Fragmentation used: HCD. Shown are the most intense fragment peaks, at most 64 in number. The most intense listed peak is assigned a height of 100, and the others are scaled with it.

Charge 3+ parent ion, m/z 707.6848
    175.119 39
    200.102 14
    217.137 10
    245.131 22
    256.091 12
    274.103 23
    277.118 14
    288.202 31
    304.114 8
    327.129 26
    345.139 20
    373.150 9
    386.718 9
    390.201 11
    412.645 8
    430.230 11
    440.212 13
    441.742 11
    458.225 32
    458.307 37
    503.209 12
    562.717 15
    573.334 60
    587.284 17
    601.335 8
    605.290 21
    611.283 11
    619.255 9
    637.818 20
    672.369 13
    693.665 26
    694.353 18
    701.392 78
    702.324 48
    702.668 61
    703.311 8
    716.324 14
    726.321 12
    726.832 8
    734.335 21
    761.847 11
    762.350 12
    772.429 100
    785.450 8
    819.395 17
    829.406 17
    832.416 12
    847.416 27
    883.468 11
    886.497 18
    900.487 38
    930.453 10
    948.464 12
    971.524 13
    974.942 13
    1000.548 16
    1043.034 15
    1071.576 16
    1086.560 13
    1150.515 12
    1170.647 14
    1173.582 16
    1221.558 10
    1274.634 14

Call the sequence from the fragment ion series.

The precursor is at m/z 707.6848, its charge is 3+, and its neutral mass is 2120.033 Da.

y ions, from the C-terminus, starting at water plus a proton (19.018):
y1 175.119: +156.101 = R
y2 288.202: +113.083 = L/I
y4 458.307: +170.105 = a gap consistent with A + V, or G + L/I
y5 573.334: +115.027 = D
y6 701.392: +128.058 = Q
y7 772.429: +71.037 = A
y8 900.487: +128.058 = Q
y9 971.524: +71.037 = A
y10 1086.560: +115.036 = D
y11 1173.582: +87.022 = S
y12 1274.634: +101.052 = T
Delta mass, final y ion to intact peptide (MH+): 846.41 = an unassigned stretch

Reading from the N-terminal end, the b series starts at a proton (1.007):
b 274.103: +273.096 = a gap consistent with C(+57.02) + L/I, or S + W
b 345.139: +71.036 = A
b 458.225: +113.086 = L/I
b 605.290: +147.065 = F
b 734.335: +129.045 = E
b 847.416: +113.081 = L/I
b 948.464: +101.048 = T
b 1150.515: +202.051 = a gap consistent with D + S
b 1221.558: +71.043 = A

From these steps alone: [gap 273.096]ALFELTSDAQAQD[gap 170.105]LR. Read L as L or I.

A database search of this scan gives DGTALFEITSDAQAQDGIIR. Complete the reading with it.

The gap of 273.096 is DGT, calculated 273.096.
The gap of 170.105 is GI, calculated 170.106.
Its calculated mass is 2120.039 Da, and the precursor gives 2120.033.

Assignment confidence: 99%
Peak labels:
* 175.119 = y1 +R
* 288.202 = y2 +I
* 458.307 = y4 +GI
* 573.334 = y5 +D
* 701.392 = y6 +Q
* 772.429 = y7 +A
* 386.718 = y7^2
* 900.487 = y8 +Q
* 971.524 = y9 +A
* 1086.560 = y10 +D
* 1173.582 = y11 +S
* 1274.634 = y12 +T
* 637.818 = y12^2
* 694.353 = y13^2 +I
* 832.416 = y15^2 +FE
* 274.103 = b3 +DGT
* 345.139 = b4 +A
* 458.225 = b5 +L
* 605.290 = b6 +F
* 734.335 = b7 +E
* 847.416 = b8 +I
* 948.464 = b9 +T
* 1150.515 = b11 +SD
* 1221.558 = b12 +A
* 883.468 = y8-NH3
* 441.742 = y8-H2O^2
* 256.091 = b3-H2O
* 327.129 = b4-H2O
* 440.212 = b5-H2O
* 587.284 = b6-H2O
* 716.324 = b7-H2O
* 829.406 = b8-H2O
* 930.453 = b9-H2O
* 430.230 = a5
* 200.102 = internal AQ
* 277.118 = internal FE
* 304.114 = internal TSD
* 390.201 = internal LFE